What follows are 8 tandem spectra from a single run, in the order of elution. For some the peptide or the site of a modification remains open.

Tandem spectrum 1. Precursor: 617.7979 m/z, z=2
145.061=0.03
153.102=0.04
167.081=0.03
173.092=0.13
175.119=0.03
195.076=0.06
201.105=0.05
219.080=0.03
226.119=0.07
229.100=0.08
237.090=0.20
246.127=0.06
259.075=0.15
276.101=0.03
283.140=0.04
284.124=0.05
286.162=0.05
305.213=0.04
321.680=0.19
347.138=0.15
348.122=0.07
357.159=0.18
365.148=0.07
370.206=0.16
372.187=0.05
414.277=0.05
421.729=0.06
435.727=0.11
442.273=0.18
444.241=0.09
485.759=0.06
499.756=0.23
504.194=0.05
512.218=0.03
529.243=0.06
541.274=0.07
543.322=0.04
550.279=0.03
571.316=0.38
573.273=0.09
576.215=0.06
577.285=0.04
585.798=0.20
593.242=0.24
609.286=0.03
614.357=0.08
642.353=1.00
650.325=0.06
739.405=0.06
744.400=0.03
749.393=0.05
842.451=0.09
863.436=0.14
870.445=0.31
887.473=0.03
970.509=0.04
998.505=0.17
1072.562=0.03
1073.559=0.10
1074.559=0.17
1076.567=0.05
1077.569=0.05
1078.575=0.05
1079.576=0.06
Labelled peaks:
y2-64: 173.092
internal PM-28: 201.105
y2-18: 219.080
internal PM: 229.100
y2: 237.090
internal QM(ox): 276.101
tag ion: 305.213
y3-18: 347.138
y3-17: 348.122
internal PMQ: 357.159
y3: 365.148
b4^2: 370.206
a1: 414.277
b5^2: 435.727
b1: 442.273
b6^2: 499.756
internal PMQM(ox): 504.194
y5-64: 529.243
a2: 543.322
b2: 571.316
b7^2: 573.273
y5-17: 576.215
prec-64^2: 585.798
y5: 593.242
prec-17^2: 609.286
a3: 614.357
b3: 642.353
b4: 739.405
a5: 842.451
b5: 870.445
a6: 970.509
b6: 998.505
Rank 1: (tmtpro)-HEAPMQM(ox)A
Certainty: 99%
Calculated monoisotopic mass: 1233.5807 Da | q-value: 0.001 | Protein: Ras-related protein Rab-3C (Rab3c, P62823)

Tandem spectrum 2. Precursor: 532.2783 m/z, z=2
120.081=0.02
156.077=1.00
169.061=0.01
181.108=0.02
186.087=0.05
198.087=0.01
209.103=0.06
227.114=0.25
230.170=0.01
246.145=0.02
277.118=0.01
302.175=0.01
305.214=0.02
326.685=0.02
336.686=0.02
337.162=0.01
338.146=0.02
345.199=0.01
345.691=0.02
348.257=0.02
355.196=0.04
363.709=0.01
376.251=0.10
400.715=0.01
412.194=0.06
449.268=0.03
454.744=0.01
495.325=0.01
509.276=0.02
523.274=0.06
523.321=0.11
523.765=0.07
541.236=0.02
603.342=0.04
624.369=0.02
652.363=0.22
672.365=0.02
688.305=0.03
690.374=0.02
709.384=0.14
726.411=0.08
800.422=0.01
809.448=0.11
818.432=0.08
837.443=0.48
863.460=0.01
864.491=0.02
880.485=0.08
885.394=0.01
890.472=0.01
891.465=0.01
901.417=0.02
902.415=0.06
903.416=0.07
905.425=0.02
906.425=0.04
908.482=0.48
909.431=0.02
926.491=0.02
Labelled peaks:
imm F: 120.081
y1: 156.077
internal GQ: 186.087
y4-17^2: 198.087
y2-18: 209.103
y2: 227.114
internal FE: 277.118
tag ion: 305.214
y3-18: 337.162
y3-17: 338.146
a1: 348.257
b1: 376.251
y4: 412.194
a2: 495.325
prec-18^2: 523.274
b2: 523.321
prec-17^2: 523.765
y5: 541.236
a3: 624.369
b3: 652.363
y6: 688.305
b4: 709.384
a5: 809.448
b5: 837.443
a6: 880.485
b6-18: 890.472
b6: 908.482
Rank 1: (tmtpro)-AFEGQAH
Certainty: 99%
Calculated monoisotopic mass: 1062.5419 Da | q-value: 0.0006 | Protein: Solute carrier family 2, facilitated glucose transporter member 3 (Slc2a3, P32037)

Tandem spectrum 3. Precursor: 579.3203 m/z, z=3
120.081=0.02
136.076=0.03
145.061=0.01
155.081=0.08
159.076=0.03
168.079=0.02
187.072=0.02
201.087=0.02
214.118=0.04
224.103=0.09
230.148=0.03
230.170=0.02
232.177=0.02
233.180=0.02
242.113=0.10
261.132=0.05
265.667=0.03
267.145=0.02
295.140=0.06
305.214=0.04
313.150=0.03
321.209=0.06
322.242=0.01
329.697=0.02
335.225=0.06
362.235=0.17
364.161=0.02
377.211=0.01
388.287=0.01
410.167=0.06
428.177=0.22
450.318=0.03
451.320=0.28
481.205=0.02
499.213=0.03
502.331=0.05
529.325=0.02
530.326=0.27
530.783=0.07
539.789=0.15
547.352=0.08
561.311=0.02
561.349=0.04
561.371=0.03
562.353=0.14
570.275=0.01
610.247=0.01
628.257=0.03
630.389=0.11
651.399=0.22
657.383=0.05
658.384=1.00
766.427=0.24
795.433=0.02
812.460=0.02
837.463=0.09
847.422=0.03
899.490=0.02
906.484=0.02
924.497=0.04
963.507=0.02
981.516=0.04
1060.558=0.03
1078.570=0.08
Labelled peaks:
internal GS: 145.061
internal PG: 155.081
internal SA: 159.076
internal AD: 187.072
internal AE: 201.087
internal PGS-18: 224.103
internal PGS: 242.113
tag ion: 305.214
internal PGSA: 313.150
b1: 362.235
internal PGSAD: 428.177
y1: 451.320
internal PGSADA: 499.213
a3: 502.331
b3: 530.326
y8-18^2: 530.783
y8^2: 539.789
y2-18: 562.353
a4: 630.389
y3: 651.399
b4: 658.384
y4: 766.427
b6-17: 795.433
b6: 812.460
y5: 837.463
b7: 899.490
y6-18: 906.484
y6: 924.497
y7-18: 963.507
y7: 981.516
y8-18: 1060.558
y8: 1078.570
Rank 1: (tmtpro)-GPAQPGSADAEK(tmtpro)
Certainty: 99%
Calculated monoisotopic mass: 1734.9398 Da | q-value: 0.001 | Protein: Breakpoint cluster region protein (Bcr, Q6PAJ1)

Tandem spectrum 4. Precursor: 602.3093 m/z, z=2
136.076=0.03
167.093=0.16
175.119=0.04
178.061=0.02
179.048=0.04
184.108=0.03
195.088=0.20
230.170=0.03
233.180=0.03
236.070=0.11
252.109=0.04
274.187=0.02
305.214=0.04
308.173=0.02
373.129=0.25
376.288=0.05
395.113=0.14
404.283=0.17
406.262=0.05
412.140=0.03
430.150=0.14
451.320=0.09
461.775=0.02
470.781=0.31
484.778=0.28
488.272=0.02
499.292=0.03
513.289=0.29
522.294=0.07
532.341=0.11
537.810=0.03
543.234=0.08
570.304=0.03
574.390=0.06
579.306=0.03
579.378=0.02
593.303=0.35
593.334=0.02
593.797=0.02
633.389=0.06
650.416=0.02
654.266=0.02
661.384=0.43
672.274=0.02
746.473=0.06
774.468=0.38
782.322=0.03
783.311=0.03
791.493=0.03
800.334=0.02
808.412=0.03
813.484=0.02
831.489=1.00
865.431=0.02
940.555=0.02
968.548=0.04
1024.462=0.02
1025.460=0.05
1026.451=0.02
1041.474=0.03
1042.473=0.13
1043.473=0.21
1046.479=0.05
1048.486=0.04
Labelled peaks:
internal GH-28: 167.093
y1: 179.048
internal GH: 195.088
y2: 236.070
internal GHG: 252.109
tag ion: 305.214
internal LGH: 308.173
y3: 373.129
a1: 376.288
b1: 404.283
y4-18: 412.140
y4: 430.150
b6^2: 484.778
b7^2: 513.289
b2: 532.341
y5: 543.234
prec-18^2: 593.303
prec-17^2: 593.797
a3: 633.389
y6-18: 654.266
b3: 661.384
y6: 672.274
a4: 746.473
b4: 774.468
y7-18: 782.322
y7-17: 783.311
y7: 800.334
b5-18: 813.484
b5: 831.489
a6: 940.555
b6: 968.548
Rank 1: (tmtpro)-VQELGHGC(cam)
Certainty: 99%
Calculated monoisotopic mass: 1202.6038 Da | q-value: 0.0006 | Protein: Talin-1 (Tln1, P26039)

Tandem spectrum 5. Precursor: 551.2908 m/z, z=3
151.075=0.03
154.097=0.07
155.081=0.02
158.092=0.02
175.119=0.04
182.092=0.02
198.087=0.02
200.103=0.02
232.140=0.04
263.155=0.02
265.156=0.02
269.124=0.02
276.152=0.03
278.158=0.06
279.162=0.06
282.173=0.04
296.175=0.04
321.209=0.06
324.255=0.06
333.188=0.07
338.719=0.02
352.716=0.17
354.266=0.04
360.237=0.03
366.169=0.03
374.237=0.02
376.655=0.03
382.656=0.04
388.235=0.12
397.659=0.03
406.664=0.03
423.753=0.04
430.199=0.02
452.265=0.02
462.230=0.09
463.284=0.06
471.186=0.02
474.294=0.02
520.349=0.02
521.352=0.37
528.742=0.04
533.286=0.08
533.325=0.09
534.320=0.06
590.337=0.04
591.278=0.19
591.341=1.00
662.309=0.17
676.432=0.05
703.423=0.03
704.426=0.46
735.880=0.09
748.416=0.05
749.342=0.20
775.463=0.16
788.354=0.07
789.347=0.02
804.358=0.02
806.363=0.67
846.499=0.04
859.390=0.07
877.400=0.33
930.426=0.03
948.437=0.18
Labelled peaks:
y1-17: 158.092
y1: 175.119
internal AAG: 200.103
y2: 232.140
y3: 333.188
y7-18^2: 366.169
y9-18^2: 430.199
y4: 462.230
b2: 463.284
b3: 534.320
y5: 591.278
b4: 591.341
y6: 662.309
a5: 676.432
b5: 704.426
y7: 749.342
b6: 775.463
y8-18: 788.354
y8: 806.363
b7: 846.499
y9-18: 859.390
y9: 877.400
y10-18: 930.426
y10: 948.437
Rank 1: (tmtpro)-SAAGLAAGSAEETGR
Certainty: 99%
Calculated monoisotopic mass: 1650.8498 Da | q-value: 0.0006 | Protein: LanC-like protein 2 (Lancl2, Q9JJK2)

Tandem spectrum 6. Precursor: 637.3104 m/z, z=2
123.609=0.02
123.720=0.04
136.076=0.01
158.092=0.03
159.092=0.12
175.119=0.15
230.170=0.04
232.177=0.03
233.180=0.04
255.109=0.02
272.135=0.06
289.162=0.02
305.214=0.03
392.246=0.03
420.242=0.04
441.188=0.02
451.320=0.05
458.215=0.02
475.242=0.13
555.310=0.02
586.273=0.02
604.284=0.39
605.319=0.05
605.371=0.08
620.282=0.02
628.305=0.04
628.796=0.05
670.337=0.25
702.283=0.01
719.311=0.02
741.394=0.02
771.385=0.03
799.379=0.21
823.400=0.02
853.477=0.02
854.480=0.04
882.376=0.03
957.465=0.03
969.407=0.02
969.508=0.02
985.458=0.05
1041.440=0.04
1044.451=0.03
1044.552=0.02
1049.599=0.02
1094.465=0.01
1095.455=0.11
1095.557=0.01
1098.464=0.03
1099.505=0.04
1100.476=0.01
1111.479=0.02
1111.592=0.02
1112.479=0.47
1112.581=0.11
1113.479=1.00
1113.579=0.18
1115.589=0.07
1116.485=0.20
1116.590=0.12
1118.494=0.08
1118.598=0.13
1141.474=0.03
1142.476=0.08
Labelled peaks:
imm Y: 136.076
y1-17: 158.092
imm W: 159.092
y1: 175.119
y2-17: 272.135
y2: 289.162
tag ion: 305.214
b1: 392.246
y3-17: 458.215
y3: 475.242
b2: 555.310
y4-18: 586.273
y4: 604.284
prec-18^2: 628.305
prec-17^2: 628.796
b3: 670.337
y5-17: 702.283
y5: 719.311
a4: 771.385
b4: 799.379
y6: 882.376
a5: 957.465
b5: 985.458
b6: 1099.505
Rank 1: (tmtpro)-SYDEWNR
Certainty: 99%
Calculated monoisotopic mass: 1272.6060 Da | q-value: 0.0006 | Protein: Glycogen debranching enzyme (Agl, F8VPN4)

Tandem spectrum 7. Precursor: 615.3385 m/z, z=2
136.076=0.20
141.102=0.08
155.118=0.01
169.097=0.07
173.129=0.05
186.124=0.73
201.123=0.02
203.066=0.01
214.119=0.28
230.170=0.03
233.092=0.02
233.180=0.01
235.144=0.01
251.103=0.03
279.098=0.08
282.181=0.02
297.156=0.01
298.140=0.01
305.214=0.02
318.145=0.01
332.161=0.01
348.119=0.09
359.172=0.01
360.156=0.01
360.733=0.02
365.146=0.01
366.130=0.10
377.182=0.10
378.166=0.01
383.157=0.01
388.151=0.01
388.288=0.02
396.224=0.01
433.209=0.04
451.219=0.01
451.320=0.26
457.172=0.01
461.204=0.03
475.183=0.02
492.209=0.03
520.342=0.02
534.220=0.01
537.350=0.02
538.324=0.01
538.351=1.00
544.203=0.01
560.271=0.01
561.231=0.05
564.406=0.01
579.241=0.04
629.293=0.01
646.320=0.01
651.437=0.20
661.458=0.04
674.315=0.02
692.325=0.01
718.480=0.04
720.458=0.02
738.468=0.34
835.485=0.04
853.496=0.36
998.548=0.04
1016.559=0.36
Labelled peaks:
imm Y: 136.076
internal SI-28: 173.129
a2: 186.124
internal SI: 201.123
internal DS: 203.066
b2: 214.119
internal YD-28: 251.103
internal YD: 279.098
tag ion: 305.214
internal YDS-18: 348.119
b3-18: 359.172
b3-17: 360.156
y4-18^2: 360.733
internal YDS: 366.130
b3: 377.182
internal VYD: 378.166
y1: 451.320
b4-17: 475.183
b4: 492.209
y2-18: 520.342
y2: 538.351
b5-18: 561.231
b5: 579.241
y3: 651.437
b6-18: 674.315
b6: 692.325
y4-18: 720.458
y4: 738.468
y5-18: 835.485
y5: 853.496
y6-18: 998.548
y6: 1016.559
Rank 1: NVYDSISK(tmtpro)
Certainty: 99%
Calculated monoisotopic mass: 1228.6624 Da | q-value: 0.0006

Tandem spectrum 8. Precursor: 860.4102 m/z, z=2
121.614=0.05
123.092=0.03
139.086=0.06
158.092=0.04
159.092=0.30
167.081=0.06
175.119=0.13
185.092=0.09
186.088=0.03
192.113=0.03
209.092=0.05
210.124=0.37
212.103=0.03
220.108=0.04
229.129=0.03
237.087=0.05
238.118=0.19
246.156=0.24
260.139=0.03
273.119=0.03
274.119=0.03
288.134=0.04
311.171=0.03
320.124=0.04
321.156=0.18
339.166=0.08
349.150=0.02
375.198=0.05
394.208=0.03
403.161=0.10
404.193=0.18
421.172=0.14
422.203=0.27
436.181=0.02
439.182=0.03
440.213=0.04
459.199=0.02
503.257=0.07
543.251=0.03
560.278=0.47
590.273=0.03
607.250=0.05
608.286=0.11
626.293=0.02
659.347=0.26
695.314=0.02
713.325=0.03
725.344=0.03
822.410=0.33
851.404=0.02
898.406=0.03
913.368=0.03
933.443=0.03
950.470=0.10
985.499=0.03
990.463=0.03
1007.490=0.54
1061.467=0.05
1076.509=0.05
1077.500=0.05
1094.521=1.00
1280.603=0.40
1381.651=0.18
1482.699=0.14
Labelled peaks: none made
Rank 1: unidentified

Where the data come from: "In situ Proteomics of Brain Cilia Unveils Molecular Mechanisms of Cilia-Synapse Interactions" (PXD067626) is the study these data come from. The sample material stems from Mus musculus. Recorded for this sample: extract: streptavidin-enriched biotinylated proteins; fraction: fraction 3. The digestion used trypsin. Fragmentation = HCD.